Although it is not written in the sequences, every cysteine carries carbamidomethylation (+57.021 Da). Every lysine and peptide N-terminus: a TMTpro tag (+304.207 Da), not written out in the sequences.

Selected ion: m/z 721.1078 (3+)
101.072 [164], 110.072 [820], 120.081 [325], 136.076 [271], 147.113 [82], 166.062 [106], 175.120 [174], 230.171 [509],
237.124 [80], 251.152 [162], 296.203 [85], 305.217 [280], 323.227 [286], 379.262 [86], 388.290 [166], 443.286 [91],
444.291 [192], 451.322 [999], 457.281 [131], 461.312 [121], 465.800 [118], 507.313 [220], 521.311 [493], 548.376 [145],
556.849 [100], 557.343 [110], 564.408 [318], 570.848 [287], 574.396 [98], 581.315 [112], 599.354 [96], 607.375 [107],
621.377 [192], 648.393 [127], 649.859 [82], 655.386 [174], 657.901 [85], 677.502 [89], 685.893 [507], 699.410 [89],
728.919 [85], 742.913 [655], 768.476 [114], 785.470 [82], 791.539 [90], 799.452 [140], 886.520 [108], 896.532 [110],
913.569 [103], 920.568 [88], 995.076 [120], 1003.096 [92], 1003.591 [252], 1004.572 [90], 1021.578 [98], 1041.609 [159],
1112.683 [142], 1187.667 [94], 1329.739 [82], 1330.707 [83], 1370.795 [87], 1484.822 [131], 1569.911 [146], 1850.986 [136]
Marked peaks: y1 +K = 451.32, y2 +I = 564.41, y3 +L = 677.50, y4 +N = 791.54, y5 +E = 920.57, b1 +R = 461.31, b5 = 913.57, b5^2+ = 457.28, b6 +Q = 1041.61, b6^2+ = 521.31, b7^2+ +V = 570.85, b8^2+ +T = 621.38, b9 +E = 1370.80, b9^2+ = 685.89, b10 +N = 1484.82, b10^2+ = 742.91, b11^2+ +L = 799.45, y6-18 = 1003.59, b3-17 = 655.39, b4-17 = 768.48, b5-17 = 896.53, immonium Q = 101.07, intact tag = 305.22
Best hit: RPNLQQVTENLIK
Probability correct: 0.99
Modified residues: only the fixed ones
Chemical formula: C83[13C]14H167N23[15N]4O27
Theoretical neutral mass: 2160.2876 Da
Mass error: +6.5 ppm
Order not shown by the fragments: P2-Q5

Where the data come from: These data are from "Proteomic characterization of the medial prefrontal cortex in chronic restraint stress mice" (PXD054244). Taxonomy: Mus musculus. Experimental condition: material: medial prefrontal cortex. Protease: trypsin. The experiment used Orbitrap Fusion Lumos as its mass spectrometer.